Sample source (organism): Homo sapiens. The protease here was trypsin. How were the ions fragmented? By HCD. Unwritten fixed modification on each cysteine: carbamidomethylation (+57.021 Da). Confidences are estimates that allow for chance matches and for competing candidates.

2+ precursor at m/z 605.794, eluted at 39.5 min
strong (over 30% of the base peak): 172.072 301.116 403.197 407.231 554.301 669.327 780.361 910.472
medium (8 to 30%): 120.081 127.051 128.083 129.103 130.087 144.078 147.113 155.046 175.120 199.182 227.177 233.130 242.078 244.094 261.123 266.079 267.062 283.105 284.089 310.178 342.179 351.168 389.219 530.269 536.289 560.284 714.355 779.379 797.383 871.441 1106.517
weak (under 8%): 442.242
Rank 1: NGELQDFPYK (confident)
Modifications: none; Formula: C55H79N13O18; Theoretical neutral mass: 1209.5666 Da; Intensity explained: 71%; Order taken from the database: N1-G2
Ion assignments: 120.081 = Imm-F, 129.103 = y1-18, 130.087 = y1-17, 144.078 = a2, 147.113 = y1, 155.046 = b2-17, 172.072 = b2, 233.130 = int PY-28, 244.094 = int QD, 261.123 = int PY, 283.105 = b3-18, 284.089 = b3-17, 301.116 = b3, 310.178 = y2, 389.219 = y3-18, 407.231 = y3, 536.289 = y4-18, 554.301 = y4, 669.327 = y5, 779.379 = y6-18, 780.361 = y6-17, 797.383 = y6, 910.472 = y7